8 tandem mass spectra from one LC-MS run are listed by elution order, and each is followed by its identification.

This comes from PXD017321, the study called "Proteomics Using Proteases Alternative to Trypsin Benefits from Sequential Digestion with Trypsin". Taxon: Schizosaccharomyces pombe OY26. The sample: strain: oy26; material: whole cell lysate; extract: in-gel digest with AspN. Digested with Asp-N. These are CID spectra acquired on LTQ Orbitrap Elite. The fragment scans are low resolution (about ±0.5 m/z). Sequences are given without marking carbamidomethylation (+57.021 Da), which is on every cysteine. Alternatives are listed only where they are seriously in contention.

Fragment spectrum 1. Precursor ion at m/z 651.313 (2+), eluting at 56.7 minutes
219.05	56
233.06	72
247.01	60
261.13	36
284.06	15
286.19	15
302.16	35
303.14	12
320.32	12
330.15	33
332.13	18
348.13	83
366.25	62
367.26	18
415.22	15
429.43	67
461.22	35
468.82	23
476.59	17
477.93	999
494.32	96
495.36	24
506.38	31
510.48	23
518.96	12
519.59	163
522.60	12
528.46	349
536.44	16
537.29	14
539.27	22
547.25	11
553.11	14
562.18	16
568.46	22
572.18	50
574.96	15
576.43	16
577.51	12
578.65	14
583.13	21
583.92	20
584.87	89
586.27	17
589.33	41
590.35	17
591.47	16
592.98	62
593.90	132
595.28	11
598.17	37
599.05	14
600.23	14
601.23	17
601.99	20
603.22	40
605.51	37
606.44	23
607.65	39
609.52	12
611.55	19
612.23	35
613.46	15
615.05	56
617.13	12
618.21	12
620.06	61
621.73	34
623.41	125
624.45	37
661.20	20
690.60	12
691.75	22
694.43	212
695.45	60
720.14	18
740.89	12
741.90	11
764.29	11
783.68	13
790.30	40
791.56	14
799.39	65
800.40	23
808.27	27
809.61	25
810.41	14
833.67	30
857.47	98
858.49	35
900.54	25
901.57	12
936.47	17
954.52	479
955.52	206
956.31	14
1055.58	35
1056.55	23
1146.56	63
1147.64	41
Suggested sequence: DMTPYAEKPIH 99%
Assignments:
- 366.25: y3+ +PIH
- 494.32: y4+ +K
- 623.41: y5+ +E
- 694.43: y6+ +A
- 857.47: y7+ +Y
- 954.52: y8+ +P
- 477.93: y8++
- 1055.58: y9+ +T
- 528.46: y9++
- 593.90: y10++ +M
- 247.01: b2+ +DM
- 348.13: b3+ +T
- 808.27: b7+
- 1146.56: b10+ +KPI
- 519.59: y9-H2O++
- 584.87: y10-H2O++
- 330.15: b3-H2O+
- 661.20: b6-H2O+
- 790.30: b7-H2O+
- 219.05: a2+
- 367.26: y3+ M+1
- 495.36: y4+ M+1
- 624.45: y5+ M+1
- 695.45: y6+ M+1
- 858.49: y7+ M+1
- 955.52: y8+ M+1
- 1056.55: y9+ M+1
- 1147.64: b10+ M+1

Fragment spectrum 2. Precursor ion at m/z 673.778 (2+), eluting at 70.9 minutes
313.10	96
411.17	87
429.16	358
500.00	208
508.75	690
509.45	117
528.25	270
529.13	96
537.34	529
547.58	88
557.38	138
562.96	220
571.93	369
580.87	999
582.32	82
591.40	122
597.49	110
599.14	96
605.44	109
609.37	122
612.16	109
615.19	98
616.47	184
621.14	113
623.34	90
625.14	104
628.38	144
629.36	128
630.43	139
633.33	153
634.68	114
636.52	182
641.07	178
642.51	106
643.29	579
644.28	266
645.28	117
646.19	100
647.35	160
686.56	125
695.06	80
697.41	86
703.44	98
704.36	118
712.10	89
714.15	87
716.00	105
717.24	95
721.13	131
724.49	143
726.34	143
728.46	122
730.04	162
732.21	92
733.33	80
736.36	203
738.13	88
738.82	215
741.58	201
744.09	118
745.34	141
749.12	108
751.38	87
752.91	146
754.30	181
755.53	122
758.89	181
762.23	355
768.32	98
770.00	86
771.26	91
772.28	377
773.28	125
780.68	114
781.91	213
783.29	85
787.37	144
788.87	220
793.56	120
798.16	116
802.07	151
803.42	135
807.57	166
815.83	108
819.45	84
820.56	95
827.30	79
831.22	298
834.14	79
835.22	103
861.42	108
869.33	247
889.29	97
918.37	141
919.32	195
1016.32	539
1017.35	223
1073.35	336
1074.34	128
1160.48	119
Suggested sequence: DASGPFEDVGHSE 99%
Assignments:
- 429.16: y4+
- 528.25: y5+ +V
- 643.29: y6+ +D
- 772.28: y7+ +E
- 919.32: y8+ +F
- 1016.32: y9+ +P
- 508.75: y9++
- 1073.35: y10+ +G
- 537.34: y10++
- 1160.48: y11+ +S
- 580.87: y11++
- 918.37: b9+
- 754.30: y7-H2O+
- 313.10: b4-H2O+
- 411.17: y4-H2O+ or b5-NH3+
- 529.13: y5+ M+1
- 644.28: y6+ M+1
- 773.28: y7+ M+1
- 1017.35: y9+ M+1
- 1074.34: y10+ M+1

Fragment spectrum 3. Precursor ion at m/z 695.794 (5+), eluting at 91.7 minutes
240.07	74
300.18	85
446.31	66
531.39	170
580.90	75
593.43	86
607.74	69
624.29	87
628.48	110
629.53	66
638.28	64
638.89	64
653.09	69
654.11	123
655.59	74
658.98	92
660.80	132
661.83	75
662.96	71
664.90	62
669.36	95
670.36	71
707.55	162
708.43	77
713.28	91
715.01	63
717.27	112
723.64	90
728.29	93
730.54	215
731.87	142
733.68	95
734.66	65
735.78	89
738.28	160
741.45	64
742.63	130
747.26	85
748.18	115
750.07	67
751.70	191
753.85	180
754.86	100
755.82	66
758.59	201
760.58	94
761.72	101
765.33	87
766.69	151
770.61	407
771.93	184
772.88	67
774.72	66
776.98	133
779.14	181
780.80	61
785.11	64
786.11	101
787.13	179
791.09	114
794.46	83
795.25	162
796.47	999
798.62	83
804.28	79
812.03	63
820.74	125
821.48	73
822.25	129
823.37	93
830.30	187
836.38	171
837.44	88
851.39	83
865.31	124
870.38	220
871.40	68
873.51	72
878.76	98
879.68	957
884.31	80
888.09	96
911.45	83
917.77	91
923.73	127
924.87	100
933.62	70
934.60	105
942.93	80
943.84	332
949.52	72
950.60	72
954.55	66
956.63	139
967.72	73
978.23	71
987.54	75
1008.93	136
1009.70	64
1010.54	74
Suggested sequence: DALVKYMRKQLLPTVKPISKDTLENFVEKA 99%
Assignments:
- 446.31: y4+
- 593.43: y5+ +F
- 707.55: y6+ +N
- 836.38: y7+ +E
- 949.52: y8+ +L
- 300.18: b3+ +DAL
- 821.48: b7+
- 730.54: b12++
- 779.14: b13++ +P
- 708.43: y6+ M+1
- 837.44: y7+ M+1

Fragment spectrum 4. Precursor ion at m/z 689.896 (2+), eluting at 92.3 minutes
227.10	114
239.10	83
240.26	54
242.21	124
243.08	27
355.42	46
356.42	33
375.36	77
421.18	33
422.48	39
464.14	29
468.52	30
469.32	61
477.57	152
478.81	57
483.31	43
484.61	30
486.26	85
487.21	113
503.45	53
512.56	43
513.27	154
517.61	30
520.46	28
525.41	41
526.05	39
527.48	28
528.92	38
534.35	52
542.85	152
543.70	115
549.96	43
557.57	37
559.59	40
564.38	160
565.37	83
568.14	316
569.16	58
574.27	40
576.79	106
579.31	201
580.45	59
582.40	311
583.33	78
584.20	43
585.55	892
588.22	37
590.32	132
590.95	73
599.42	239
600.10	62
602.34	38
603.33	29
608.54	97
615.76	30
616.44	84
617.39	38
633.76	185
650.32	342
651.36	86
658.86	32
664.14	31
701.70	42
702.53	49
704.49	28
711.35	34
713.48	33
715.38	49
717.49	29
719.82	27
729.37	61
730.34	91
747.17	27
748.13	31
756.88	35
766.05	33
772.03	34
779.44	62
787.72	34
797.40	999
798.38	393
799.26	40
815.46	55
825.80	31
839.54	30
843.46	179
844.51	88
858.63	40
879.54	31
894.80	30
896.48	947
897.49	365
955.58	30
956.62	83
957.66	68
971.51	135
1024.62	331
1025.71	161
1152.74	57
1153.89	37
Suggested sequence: (+42.01)-AIQKVFARQIY 99%
Assignments:
- 579.31: y4+
- 650.32: y5+ +A
- 797.40: y6+ +F
- 896.48: y7+ +V
- 1024.62: y8+ +K
- 513.27: y8++
- 576.79: y9++ +Q
- 227.10: b2+ +(+42.01)-AI
- 483.31: b4+ +QK
- 582.40: b5+ +V
- 729.37: b6+ +F
- 956.62: b8+ +AR
- 542.85: b9++ +Q
- 599.42: b10++ +I
- 779.44: y6-H2O+
- 564.38: b5-H2O+
- 711.35: b6-H2O+
- 580.45: y4+ M+1
- 583.33: b5+ M+1
- 651.36: y5+ M+1
- 798.38: y6+ M+1
- 897.49: y7+ M+1
- 1025.71: y8+ M+1

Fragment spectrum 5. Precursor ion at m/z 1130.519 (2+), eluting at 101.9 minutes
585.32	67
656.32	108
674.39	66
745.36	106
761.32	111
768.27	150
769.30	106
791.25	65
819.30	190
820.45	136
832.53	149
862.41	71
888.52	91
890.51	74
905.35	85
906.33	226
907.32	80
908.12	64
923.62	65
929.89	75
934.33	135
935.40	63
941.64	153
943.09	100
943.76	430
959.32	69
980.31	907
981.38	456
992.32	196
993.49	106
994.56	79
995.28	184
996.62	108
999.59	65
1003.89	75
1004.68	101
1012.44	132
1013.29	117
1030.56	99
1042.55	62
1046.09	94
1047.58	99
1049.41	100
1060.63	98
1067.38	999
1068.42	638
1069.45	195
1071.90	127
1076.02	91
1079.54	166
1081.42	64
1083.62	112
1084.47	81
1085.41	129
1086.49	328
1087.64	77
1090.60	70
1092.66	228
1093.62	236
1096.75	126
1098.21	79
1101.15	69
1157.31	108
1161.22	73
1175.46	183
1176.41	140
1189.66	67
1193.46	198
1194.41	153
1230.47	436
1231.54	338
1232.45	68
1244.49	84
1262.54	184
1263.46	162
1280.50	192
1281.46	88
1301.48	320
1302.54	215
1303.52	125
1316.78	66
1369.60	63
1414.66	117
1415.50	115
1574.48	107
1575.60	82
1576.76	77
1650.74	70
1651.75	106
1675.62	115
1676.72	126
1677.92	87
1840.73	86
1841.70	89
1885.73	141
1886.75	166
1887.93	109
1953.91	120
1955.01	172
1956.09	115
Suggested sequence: DSTAPITCLAYSPDGKYLACG 99%
Assignments:
- 768.27: y7+
- 980.31: y9+ +PD
- 1067.38: y10+ +S
- 1230.47: y11+ +Y
- 1301.48: y12+ +A
- 1414.66: y13+ +L
- 1574.48: y14+ +C
- 1675.62: y15+ +T
- 1885.73: y17+ +PI
- 943.76: y17++
- 585.32: b6+
- 959.32: b9+ +TCL
- 1193.46: b11+ +AY
- 1280.50: b12+ +S
- 1840.73: b17+
- 1953.91: b18+ +L
- 1049.41: y10-H2O+
- 1012.44: b10-H2O+
- 1175.46: b11-H2O+
- 1262.54: b12-H2O+
- 981.38: y9+ M+1
- 1068.42: y10+ M+1
- 1176.41: b11-H2O+ M+1
- 1194.41: b11+ M+1
- 1231.54: y11+ M+1
- 1263.46: b12-H2O+ M+1
- 1281.46: b12+ M+1
- 1302.54: y12+ M+1
- 1415.50: y13+ M+1
- 1575.60: y14+ M+1
- 1676.72: y15+ M+1
- 1841.70: b17+ M+1
- 1886.75: y17+ M+1
- 1955.01: b18+ M+1

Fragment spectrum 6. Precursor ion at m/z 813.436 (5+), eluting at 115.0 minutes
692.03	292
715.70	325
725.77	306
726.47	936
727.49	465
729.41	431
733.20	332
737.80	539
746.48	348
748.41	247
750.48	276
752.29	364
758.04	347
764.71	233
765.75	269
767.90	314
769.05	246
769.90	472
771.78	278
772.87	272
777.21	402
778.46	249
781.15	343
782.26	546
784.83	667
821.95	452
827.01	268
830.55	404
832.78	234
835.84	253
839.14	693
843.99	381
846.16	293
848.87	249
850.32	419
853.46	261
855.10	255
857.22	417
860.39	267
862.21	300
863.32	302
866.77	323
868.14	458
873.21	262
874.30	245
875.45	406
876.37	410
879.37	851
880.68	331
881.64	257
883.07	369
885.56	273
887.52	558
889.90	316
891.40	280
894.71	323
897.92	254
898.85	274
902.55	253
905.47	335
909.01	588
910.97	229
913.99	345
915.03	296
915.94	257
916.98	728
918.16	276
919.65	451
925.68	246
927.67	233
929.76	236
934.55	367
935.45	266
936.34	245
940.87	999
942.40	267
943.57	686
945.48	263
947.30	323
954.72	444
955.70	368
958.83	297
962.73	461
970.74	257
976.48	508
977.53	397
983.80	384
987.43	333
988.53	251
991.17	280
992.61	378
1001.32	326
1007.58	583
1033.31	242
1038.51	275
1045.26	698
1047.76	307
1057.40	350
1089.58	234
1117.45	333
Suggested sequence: DFQKATAIIEKAISAVGSERVQVASSSSILHIPHSLSGE 90%
Assignments:
- 726.47: y7+
- 976.48: y9+ +HI
- 1089.58: y10+ +L
- 875.45: b8+
- 1117.45: b10+ or y21++
- 727.49: y7+ M+1
- 977.53: y9+ M+1

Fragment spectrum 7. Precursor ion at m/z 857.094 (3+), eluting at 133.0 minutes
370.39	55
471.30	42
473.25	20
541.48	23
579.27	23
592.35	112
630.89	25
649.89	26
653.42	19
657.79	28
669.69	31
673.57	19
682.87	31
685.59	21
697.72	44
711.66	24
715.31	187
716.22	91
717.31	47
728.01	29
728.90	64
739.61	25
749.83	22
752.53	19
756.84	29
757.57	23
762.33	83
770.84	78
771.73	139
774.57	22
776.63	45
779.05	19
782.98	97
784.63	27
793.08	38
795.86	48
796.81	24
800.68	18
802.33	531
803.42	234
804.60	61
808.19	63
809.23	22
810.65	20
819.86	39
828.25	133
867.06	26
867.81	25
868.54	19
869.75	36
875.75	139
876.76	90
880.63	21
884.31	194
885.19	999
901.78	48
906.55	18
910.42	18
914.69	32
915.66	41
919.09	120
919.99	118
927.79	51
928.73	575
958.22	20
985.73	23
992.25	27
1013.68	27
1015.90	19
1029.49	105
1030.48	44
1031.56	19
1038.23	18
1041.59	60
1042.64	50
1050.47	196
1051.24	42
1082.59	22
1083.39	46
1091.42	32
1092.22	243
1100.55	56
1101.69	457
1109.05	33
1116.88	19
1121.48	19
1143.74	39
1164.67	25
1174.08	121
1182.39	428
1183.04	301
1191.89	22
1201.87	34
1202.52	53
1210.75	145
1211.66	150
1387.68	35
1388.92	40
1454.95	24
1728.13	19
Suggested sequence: DAKVGPSEATLLNMLNISPFTYGM 90%
Assignments:
- 715.31: y6+
- 802.33: y7+ +S
- 1029.49: y9+ +NI
- 1387.68: y12+ +NML
- 471.30: b5+
- 770.84: b15++
- 828.25: b16++ +N
- 884.31: b17++ +I
- 1050.47: b20++ +SPF
- 1100.55: b21++ +T
- 1182.39: b22++ +Y
- 1210.75: b23++ +G
- 1183.04: y22-H2O++
- 1164.67: b12-H2O+
- 875.75: b17-H2O++
- 919.09: b18-H2O++
- 762.33: b15-H2O++ or b15-NH3++
- 716.22: y6+ M+1
- 803.42: y7+ M+1
- 1030.48: y9+ M+1

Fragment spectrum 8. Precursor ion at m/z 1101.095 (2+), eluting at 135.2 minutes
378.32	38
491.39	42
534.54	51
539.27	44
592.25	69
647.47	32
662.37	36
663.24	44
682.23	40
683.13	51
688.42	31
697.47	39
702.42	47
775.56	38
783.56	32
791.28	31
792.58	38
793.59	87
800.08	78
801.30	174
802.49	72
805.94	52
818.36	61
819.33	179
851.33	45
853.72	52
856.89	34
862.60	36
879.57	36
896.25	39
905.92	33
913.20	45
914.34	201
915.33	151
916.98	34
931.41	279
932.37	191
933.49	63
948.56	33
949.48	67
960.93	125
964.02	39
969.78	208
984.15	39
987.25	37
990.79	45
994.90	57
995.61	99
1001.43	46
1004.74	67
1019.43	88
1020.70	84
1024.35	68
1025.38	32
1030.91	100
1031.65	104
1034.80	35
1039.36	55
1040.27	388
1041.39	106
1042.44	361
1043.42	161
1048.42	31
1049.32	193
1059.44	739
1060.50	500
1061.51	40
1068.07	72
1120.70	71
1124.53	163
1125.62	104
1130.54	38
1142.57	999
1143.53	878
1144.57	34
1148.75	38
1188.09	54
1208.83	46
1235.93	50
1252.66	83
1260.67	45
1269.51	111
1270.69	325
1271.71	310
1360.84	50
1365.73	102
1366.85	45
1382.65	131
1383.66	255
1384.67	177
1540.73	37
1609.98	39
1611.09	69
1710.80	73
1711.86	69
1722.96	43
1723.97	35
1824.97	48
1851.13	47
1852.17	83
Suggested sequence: DYVLGNGVLQPLLNILQSSAS 99%
Assignments:
- 592.25: y6+
- 819.33: y8+ +NI
- 932.37: y9+ +L
- 1142.57: y11+ +PL
- 1270.69: y12+ +Q
- 1383.66: y13+ +L
- 1710.80: y17+
- 818.36: b8+
- 931.41: b9+ +L
- 1059.44: b10+ +Q
- 1269.51: b12+ +PL
- 1382.65: b13+ +L
- 1722.96: b16+ +NIL
- 1124.53: y11-H2O+
- 914.34: b9-NH3+
- 1042.44: b10-NH3+
- 801.30: b8-NH3+ or y8-H2O+
- 1252.66: b12-NH3+ or y12-H2O+
- 1365.73: y13-H2O+ or b13-NH3+
- 933.49: y9+ M+1
- 1043.42: b10-NH3+ M+1
- 1060.50: b10+ M+1
- 1125.62: y11-H2O+ M+1
- 1143.53: y11+ M+1
- 1271.71: y12+ M+1
- 1384.67: y13+ M+1
- 1711.86: y17+ M+1
- 1723.97: b16+ M+1